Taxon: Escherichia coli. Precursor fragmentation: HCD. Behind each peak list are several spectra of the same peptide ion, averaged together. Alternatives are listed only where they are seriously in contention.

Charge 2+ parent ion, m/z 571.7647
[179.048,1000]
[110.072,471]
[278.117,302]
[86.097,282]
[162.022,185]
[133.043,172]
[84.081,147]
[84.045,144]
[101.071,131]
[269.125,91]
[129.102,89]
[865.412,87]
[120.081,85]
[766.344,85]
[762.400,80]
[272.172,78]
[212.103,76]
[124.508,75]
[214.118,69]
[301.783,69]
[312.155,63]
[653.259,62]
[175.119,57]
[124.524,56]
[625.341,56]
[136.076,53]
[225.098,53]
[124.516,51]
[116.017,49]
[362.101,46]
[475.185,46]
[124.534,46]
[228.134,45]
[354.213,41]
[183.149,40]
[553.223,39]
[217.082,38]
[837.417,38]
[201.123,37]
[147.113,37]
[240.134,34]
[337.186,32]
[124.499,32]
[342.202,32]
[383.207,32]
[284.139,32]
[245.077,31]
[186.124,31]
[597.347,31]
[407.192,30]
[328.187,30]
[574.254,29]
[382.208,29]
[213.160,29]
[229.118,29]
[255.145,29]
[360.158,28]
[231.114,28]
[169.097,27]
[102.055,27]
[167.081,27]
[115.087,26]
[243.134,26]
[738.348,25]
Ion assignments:
mz,ion
179.05,y1
278.12,y2
407.19,b3
653.26,b5
766.34,b6
865.41,b7
738.35,a6
837.42,a7
328.19,internal DLV
360.16,internal MDL
362.10,internal DMD
475.19,internal DMDL
84.08,immonium K-NH3
86.10,immonium L/I
133.04,immonium C(cam)
136.08,immonium Y
Suggested sequence: KYDMDLVVC(cam)
Certainty: secure, 99%
Alternative assignments: -
PTMs: carbamidomethylation on C9 | Chemical formula: C49H79N11O16S2 | Theoretical neutral mass: 1141.5148 Da | Intensity explained: 45% | Source protein: Universal stress protein A (uspA, P0AED0) | Location: 101-109 | Taxon: Escherichia coli | Order not shown by the fragments: K1-D3, M4-D5